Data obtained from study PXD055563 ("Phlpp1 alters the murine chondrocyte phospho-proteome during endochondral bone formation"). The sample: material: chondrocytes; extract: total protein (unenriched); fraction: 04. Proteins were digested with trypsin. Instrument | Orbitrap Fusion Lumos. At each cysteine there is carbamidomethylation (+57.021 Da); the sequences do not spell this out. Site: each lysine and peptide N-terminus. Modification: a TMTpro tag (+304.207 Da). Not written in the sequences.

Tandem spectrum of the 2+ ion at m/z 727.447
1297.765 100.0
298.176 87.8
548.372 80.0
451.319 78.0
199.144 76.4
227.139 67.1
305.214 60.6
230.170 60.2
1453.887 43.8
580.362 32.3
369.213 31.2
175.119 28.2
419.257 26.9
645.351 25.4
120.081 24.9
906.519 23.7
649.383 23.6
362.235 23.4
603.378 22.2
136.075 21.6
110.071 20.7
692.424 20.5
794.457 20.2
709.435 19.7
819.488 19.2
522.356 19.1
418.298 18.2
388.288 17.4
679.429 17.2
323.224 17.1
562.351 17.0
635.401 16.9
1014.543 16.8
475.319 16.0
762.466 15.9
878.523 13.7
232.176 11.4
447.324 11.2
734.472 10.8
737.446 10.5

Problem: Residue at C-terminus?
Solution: Lysine (K)

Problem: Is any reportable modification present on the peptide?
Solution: Nope.

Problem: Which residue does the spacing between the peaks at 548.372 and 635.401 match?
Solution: Here the gap is 87.029, a match for serine (S) with its residue mass of 87.032.

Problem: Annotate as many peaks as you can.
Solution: [(305.214, "cleaved tag"), (362.235, "b1"), (447.324, "a2"), (451.319, "y1"), (475.319, "b2"), (548.372, "y2"), (562.351, "b3"), (635.401, "y3"), (649.383, "b4"), (692.424, "y4"), (734.472, "a5"), (762.466, "b5"), (819.488, "b6"), (878.523, "a7"), (906.519, "b7"), (1453.887, "precursor")]

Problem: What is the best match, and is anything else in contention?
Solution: GLSSLGSPK (very high)

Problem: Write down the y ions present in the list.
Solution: y1, y2, y3 and y4.

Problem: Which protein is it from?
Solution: Surfeit locus protein 6 (Surf6, P70279), residues 91 to 99.

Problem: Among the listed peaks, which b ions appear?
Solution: b1, b2, b3, b4, b5, b6 and b7.

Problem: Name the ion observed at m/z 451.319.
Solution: You are looking at y1 at m/z 451.319, which corresponds to the last residue (K), charge 1+.